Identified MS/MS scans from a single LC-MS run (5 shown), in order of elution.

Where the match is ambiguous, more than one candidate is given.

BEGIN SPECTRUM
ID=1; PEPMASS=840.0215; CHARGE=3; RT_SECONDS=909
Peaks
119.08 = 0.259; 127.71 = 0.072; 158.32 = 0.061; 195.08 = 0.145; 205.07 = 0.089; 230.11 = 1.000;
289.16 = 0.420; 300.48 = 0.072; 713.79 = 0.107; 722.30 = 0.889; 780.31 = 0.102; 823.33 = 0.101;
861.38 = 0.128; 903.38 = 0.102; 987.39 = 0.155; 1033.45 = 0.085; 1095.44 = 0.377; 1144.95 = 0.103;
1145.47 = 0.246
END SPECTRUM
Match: TQVSEGAEASDGESHGDGDREDGGR (0.90)
Monoisotopic mass: 2517.0236 Da
Explained intensity: 75%
Bond coverage: 8 of 24
Protein: Fibronectin type III domain-containing protein 1 (FNDC1, Q4ZHG4)
Organism: Homo sapiens
Peak labels: b2 (230.11) | y3 (289.16) | y14-NH3++ (713.79) | y14++ (722.30) | y16++ (823.33) | y8 (861.38) | y20++ (987.39) | y10 (1033.45) | y22++ (1095.44) | y23++ (1144.95)

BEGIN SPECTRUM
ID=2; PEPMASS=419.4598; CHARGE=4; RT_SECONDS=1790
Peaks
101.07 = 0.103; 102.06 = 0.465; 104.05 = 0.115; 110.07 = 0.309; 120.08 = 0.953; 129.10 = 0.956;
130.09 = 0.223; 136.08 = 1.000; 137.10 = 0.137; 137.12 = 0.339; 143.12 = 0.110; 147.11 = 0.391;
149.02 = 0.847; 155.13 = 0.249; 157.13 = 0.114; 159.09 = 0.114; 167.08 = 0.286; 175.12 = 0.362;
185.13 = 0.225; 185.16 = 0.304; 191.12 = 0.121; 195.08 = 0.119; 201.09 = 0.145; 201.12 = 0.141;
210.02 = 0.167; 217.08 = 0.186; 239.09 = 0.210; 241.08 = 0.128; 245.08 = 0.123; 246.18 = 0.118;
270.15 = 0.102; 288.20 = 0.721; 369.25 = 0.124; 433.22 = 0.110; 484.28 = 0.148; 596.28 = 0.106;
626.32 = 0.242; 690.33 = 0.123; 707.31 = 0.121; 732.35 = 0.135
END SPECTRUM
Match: IASKYDHQAEEDLR (0.90)
Monoisotopic mass: 1673.8009 Da
Explained intensity: 31%
Bond coverage: 4 of 13
Protein: Calponin-3 (CNN3, Q15417)
Organism: Homo sapiens
Peak labels: Q immonium (101.07) | E immonium (102.06) | H immonium (110.07) | Y immonium (136.08) | a2 (157.13) | y1 (175.12) | b2 (185.13) | y2 (288.20) | y6 (732.35)

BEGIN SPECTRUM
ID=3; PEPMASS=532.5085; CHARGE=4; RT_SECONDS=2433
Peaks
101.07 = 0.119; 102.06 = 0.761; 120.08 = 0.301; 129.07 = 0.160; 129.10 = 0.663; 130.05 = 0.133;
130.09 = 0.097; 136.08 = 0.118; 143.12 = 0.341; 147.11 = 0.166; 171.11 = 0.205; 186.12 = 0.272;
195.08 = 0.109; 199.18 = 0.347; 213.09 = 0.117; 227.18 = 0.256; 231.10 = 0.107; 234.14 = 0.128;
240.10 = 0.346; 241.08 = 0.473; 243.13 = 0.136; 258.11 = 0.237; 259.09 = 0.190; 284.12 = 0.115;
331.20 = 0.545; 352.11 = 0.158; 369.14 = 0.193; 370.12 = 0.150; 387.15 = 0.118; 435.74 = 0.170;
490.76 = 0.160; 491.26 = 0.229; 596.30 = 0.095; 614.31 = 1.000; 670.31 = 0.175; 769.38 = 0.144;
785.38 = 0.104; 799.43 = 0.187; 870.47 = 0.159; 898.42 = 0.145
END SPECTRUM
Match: ILEQEEEEEQAGKPGEPSK (0.90)
Monoisotopic mass: 2126.0015 Da
Explained intensity: 56%
Bond coverage: 7 of 18
Protein: Serrate RNA effector molecule homolog (SRRT, Q9BXP5)
Organism: Homo sapiens
Peak labels: Q immonium (101.07) | E immonium (102.06) | y1-H2O (129.10) | y1-NH3 (130.09) | y1 (147.11) | a2 (199.18) | b2 (227.18) | y2 (234.14) | int. PGE (284.12) | y3 (331.20) | int. EQE-H2O (369.14) | int. EQE (387.15) | y9++ (435.74) | y10-H2O++ (490.76) | y10-NH3++ (491.26) | y6 (614.31) | y8 (799.43) | y9 (870.47)

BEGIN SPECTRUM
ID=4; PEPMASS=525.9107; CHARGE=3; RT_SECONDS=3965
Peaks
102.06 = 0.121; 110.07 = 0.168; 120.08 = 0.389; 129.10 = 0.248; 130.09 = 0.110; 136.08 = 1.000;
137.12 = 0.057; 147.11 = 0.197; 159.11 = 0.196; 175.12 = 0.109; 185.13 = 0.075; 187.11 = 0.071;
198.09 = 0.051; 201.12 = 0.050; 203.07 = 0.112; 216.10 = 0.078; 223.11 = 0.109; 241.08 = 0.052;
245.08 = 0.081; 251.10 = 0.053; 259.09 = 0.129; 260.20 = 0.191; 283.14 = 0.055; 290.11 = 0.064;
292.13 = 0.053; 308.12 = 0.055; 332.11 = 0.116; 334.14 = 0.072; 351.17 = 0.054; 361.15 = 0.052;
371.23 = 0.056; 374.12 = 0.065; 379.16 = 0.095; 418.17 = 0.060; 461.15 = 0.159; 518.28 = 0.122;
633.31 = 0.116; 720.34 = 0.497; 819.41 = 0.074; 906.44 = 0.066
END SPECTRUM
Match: YSGAYGASVSDEELK (0.99)
Monoisotopic mass: 1574.7100 Da
Explained intensity: 81%
Bond coverage: 10 of 14
Protein: MICOS complex subunit MIC19 (CHCHD3, Q9NX63)
Organism: Homo sapiens
Peak labels: E immonium (102.06) | y1-H2O (129.10) | y1-NH3 (130.09) | Y immonium (136.08) | y1 (147.11) | int. SV-CO (159.11) | int. SV (187.11) | int. SGA-H2O (198.09) | int. SD (203.07) | int. SGA (216.10) | a2 (223.11) | int. EE-H2O (241.08) | int. DE (245.08) | b2 (251.10) | int. EE (259.09) | y2 (260.20) | b3-H2O (290.11) | int. GAY (292.13) | b3 (308.12) | int. SDE (332.11) | a4 (351.17) | b4-H2O (361.15) | y3-H2O (371.23) | int. DEE (374.12) | b4 (379.16) | int. SDEE (461.15) | y4 (518.28) | y5 (633.31) | y6 (720.34) | y7 (819.41) | y8 (906.44)

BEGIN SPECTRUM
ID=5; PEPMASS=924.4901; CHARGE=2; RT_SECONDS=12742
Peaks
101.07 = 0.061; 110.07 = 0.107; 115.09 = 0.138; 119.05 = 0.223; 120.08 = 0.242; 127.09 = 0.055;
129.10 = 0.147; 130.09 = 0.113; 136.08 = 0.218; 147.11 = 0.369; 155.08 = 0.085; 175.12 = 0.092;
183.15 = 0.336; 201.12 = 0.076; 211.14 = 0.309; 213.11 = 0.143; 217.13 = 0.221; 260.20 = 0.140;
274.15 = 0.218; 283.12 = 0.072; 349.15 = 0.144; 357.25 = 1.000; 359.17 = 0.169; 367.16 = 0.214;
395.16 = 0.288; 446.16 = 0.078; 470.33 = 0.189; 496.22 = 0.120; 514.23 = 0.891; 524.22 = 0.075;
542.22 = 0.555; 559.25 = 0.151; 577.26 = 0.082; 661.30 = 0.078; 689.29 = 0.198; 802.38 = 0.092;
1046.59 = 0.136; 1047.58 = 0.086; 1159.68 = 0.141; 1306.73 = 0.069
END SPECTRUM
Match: [-17.0265]-QEGPFFLDFNSIIPIK (0.99)
Monoisotopic mass: 1846.9505 Da
Explained intensity: 74%
Bond coverage: 8 of 15
Protein: Calpain-7 (CAPN7, Q9Y6W3)
Organism: Homo sapiens
Peak labels: Q immonium (101.07) | F immonium (120.08) | int. GP-CO (127.09) | y1-H2O (129.10) | y1-NH3 (130.09) | y1 (147.11) | int. GP (155.08) | int. IP-CO (183.15) | int. SI (201.12) | int. IP (211.14) | y2 (260.20) | int. FNS (349.15) | y3 (357.25) | a4 (367.16) | b4 (395.16) | y4 (470.33) | a5 (514.23) | b5-H2O (524.22) | b5 (542.22) | a6 (661.30) | b6 (689.29) | b7 (802.38) | y9 (1046.59) | y10 (1159.68) | y11 (1306.73)

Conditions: Sample origin: Homo sapiens. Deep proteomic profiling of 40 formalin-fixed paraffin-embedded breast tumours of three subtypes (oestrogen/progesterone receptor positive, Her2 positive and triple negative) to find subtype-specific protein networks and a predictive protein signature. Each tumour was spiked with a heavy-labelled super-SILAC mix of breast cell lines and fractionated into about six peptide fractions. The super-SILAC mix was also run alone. Experimental condition: material: breast tumour tissue (FFPE) spiked with super-SILAC mix. Enzyme: trypsin. Which fragmentation method? HCD.